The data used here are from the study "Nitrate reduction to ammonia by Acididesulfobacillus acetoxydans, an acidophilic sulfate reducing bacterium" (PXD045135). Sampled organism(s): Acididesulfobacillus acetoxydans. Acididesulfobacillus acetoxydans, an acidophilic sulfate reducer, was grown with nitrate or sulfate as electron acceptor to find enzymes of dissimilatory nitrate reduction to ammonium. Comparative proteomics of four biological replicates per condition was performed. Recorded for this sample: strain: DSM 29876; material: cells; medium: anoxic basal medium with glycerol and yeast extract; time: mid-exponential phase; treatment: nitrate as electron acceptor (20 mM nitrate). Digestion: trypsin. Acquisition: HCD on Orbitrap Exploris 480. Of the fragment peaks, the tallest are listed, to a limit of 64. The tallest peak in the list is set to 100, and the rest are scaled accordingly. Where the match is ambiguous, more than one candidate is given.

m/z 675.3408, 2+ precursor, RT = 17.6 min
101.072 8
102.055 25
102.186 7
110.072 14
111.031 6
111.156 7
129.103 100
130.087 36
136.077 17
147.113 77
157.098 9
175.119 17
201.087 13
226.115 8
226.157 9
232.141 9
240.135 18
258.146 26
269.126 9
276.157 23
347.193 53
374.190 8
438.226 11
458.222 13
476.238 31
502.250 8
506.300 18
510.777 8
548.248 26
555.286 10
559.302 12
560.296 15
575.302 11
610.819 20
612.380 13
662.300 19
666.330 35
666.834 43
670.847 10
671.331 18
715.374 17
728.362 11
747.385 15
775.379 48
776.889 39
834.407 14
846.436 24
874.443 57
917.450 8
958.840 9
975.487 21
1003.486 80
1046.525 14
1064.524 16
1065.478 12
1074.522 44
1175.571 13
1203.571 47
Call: ERFDNLVEAEK, firm
Mods: none
Chemical formula: C58H92N16O21
Theoretical neutral mass: 1348.6623 Da
Matched intensity: 71%
Backbone bonds with an ion: 10 of 10
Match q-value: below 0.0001
Precursor neutral mass: 1348.667 Da
Identified fragments:
147.113 → y_1
276.157 → y_2
347.193 → y_3
476.238 → y_4
575.302 → y_5
917.450 → y_8
1064.524 → y_9
610.819 → y_10(2+)
548.248 → b_4
662.300 → b_5
775.379 → b_6
874.443 → b_7
1003.486 → b_8
502.250 → b_8(2+)
1074.522 → b_9
1203.571 → b_10
129.103 → y_1-H2O
130.087 → y_1-NH3
258.146 → y_2-H2O
458.222 → y_4-H2O
1046.525 → y_9-H2O
269.126 → b_2-NH3
102.055 → a_1
747.385 → a_6
975.487 → a_8
1175.571 → a_10
666.330 → parent-H2O(2+)
666.834 → parent-NH3(2+)
201.087 → int. EA